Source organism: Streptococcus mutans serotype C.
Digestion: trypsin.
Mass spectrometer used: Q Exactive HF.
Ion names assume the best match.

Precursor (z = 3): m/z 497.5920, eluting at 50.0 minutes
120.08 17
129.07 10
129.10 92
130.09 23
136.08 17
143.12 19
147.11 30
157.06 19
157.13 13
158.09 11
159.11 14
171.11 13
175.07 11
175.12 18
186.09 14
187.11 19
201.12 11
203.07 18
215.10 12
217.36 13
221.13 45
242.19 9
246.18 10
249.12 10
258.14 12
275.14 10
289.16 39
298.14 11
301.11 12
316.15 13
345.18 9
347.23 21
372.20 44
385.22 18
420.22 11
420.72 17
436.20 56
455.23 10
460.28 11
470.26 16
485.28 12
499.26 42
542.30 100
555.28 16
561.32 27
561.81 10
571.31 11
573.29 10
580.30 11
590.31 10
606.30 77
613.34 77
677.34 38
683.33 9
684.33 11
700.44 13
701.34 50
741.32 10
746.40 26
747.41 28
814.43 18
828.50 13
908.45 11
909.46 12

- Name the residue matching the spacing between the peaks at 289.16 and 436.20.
  gap=147.04; residue=methionine (M) with oxidation; residue mass=147.04

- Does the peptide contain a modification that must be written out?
  Yes, the peptide carries oxidation on M11.

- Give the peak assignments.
  y6-CH4SO 542.30, y7-CH4SO 613.34, y6 606.30, y4 436.20, b6 701.34, y4-CH4SO 372.20, y3 289.16, y7 677.34, b7 814.43, y1 175.12, b2 203.07, b5-H2O 555.28, b3 316.15, y5-CH4SO 485.28, b3-H2O 298.14, b6-NH3 684.33, a2 175.07, y1-NH3 158.09, y5^2 275.14, b5 573.29, b6-H2O 683.33

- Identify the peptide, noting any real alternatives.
  SDLKEQLAGLM[Oxidation]GGR
Assignment confidence: very high, 99%
Probably mixed in: RVENPKDVLSVGQDVTVK (4+, m/z 496.53): y1 147.11, y2 246.18, b3 385.22, b4 499.26, y5 561.32, y7 746.40